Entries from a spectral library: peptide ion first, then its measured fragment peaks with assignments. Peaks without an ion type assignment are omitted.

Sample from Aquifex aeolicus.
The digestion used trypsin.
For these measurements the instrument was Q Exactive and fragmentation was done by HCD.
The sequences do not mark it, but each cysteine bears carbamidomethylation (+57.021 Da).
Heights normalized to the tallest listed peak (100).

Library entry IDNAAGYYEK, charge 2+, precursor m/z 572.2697
MZ: 1030.443 int: 100 ann: y9
MZ: 915.419 int: 88 ann: y8
MZ: 730.339 int: 85 ann: y6
MZ: 659.302 int: 81 ann: y5
MZ: 229.118 int: 60 ann: b2
MZ: 201.124 int: 56 ann: a2
MZ: 439.217 int: 49 ann: y3
MZ: 801.377 int: 39 ann: y7
MZ: 343.161 int: 31 ann: b3
MZ: 1013.420 int: 27 ann: y9-NH3
MZ: 293.112 int: 26 ann: internal YE
MZ: 276.154 int: 25 ann: y2
MZ: 292.129 int: 25 ann: internal AGY
MZ: 258.145 int: 16 ann: y2-H2O
MZ: 230.077 int: 13 ann: internal DN
MZ: 414.199 int: 11 ann: b4
MZ: 301.115 int: 11 ann: internal DNA
MZ: 455.193 int: 10 ann: internal AGYY
MZ: 158.092 int: 10 ann: internal NA-CO
MZ: 186.087 int: 8 ann: internal NA
Confidence: 99%

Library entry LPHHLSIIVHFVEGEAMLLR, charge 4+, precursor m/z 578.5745
MZ: 401.286 int: 100 ann: y3
MZ: 532.327 int: 82 ann: y4
MZ: 603.364 int: 62 ann: y5
MZ: 288.203 int: 52 ann: y2
MZ: 574.340 int: 38 ann: b10²⁺
MZ: 175.119 int: 34 ann: y1
MZ: 789.427 int: 33 ann: y7
MZ: 918.472 int: 31 ann: y8
MZ: 854.961 int: 25 ann: b15²⁺
MZ: 647.873 int: 24 ann: b11²⁺
MZ: 235.119 int: 23 ann: internal PH
MZ: 1010.613 int: 22 ann: b9
MZ: 1017.538 int: 22 ann: y9
MZ: 1164.608 int: 19 ann: y10
MZ: 201.123 int: 18 ann: internal LS
MZ: 798.458 int: 16 ann: b7
MZ: 685.371 int: 15 ann: b6
MZ: 890.477 int: 14 ann: b16²⁺
MZ: 697.408 int: 13 ann: b12²⁺
Confidence: 99%

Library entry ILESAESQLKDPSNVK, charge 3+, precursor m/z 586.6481
MZ: 544.309 int: 100 ann: y5
MZ: 199.180 int: 97 ann: a2
MZ: 766.383 int: 65 ann: y14²⁺
MZ: 227.175 int: 36 ann: b2
MZ: 701.862 int: 36 ann: y13²⁺
MZ: 822.924 int: 28 ann: y15²⁺
MZ: 757.378 int: 19 ann: y14-H2O²⁺
MZ: 787.429 int: 18 ann: y7
MZ: 185.092 int: 16 ann: internal PS
MZ: 659.338 int: 15 ann: y6
MZ: 157.097 int: 13 ann: internal PS-CO
MZ: 900.516 int: 13 ann: y8
MZ: 1115.606 int: 12 ann: y10
MZ: 558.306 int: 12 ann: y10²⁺
MZ: 658.346 int: 12 ann: y12²⁺
MZ: 246.181 int: 9 ann: y2
MZ: 243.133 int: 8 ann: internal LE
MZ: 215.139 int: 8 ann: internal LE-CO
MZ: 288.118 int: 8 ann: internal ESA
MZ: 622.832 int: 7 ann: y11²⁺
MZ: 270.108 int: 6 ann: internal ESA-H2O
Confidence: 99%

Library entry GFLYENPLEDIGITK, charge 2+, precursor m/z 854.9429
MZ: 985.555 int: 100 ann: y9
MZ: 318.181 int: 48 ann: b3
MZ: 1099.598 int: 47 ann: y10
MZ: 205.097 int: 36 ann: b2
MZ: 1228.639 int: 33 ann: y11
MZ: 1391.704 int: 29 ann: y12
MZ: 418.265 int: 27 ann: y4
MZ: 177.102 int: 23 ann: a2
MZ: 531.350 int: 20 ann: y5
MZ: 248.160 int: 18 ann: y2
MZ: 646.376 int: 17 ann: y6
MZ: 249.160 int: 16 ann: internal LY-CO
MZ: 775.419 int: 15 ann: y7
MZ: 293.113 int: 14 ann: internal YE
MZ: 455.213 int: 10 ann: internal PLED
MZ: 277.154 int: 10 ann: internal LY
MZ: 888.502 int: 8 ann: y8
MZ: 1210.625 int: 7 ann: y11-H2O
MZ: 407.154 int: 7 ann: internal YEN
MZ: 493.282 int: 7 ann: y9²⁺
MZ: 625.316 int: 6 ann: internal PLEDIG
MZ: 265.118 int: 6 ann: internal YE-CO
MZ: 967.542 int: 5 ann: y9-H2O
MZ: 211.144 int: 5 ann: internal PL
MZ: 1082.573 int: 4 ann: y10-NH3
MZ: 406.198 int: 4 ann: internal LYE
Confidence: 99%

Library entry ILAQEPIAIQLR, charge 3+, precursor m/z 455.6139
MZ: 600.388 int: 100 ann: y5
MZ: 529.344 int: 61 ann: y4
MZ: 175.118 int: 48 ann: y1
MZ: 416.263 int: 45 ann: y3
MZ: 199.180 int: 40 ann: a2
MZ: 810.535 int: 31 ann: y7
MZ: 555.315 int: 28 ann: b5
MZ: 227.174 int: 23 ann: b2
MZ: 652.362 int: 23 ann: b6
MZ: 313.187 int: 22 ann: internal LAQ
Confidence: 99%

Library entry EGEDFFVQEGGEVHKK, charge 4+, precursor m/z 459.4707
MZ: 497.753 int: 100 ann: y9-NH3²⁺
MZ: 413.130 int: 51 ann: b4-H2O
MZ: 497.258 int: 46 ann: y9-H2O²⁺
MZ: 377.714 int: 33 ann: y7²⁺
MZ: 433.229 int: 31 ann: y8-H2O²⁺
MZ: 754.420 int: 30 ann: y7
MZ: 560.198 int: 22 ann: b5-H2O
MZ: 412.266 int: 22 ann: y3
MZ: 298.103 int: 21 ann: b3-H2O
MZ: 275.207 int: 21 ann: y2
MZ: 883.462 int: 20 ann: y8
MZ: 578.209 int: 19 ann: b5
MZ: 266.161 int: 16 ann: internal HK
MZ: 725.276 int: 16 ann: b6
MZ: 228.134 int: 14 ann: internal VQ
MZ: 506.263 int: 14 ann: y9²⁺
MZ: 511.334 int: 14 ann: y4
MZ: 442.235 int: 13 ann: y8²⁺
MZ: 187.071 int: 13 ann: b2
MZ: 555.797 int: 12 ann: y10²⁺
MZ: 431.140 int: 12 ann: b4
MZ: 550.215 int: 10 ann: a5
MZ: 169.061 int: 9 ann: b2-H2O
MZ: 244.093 int: 9 ann: internal EGG
Confidence: 99%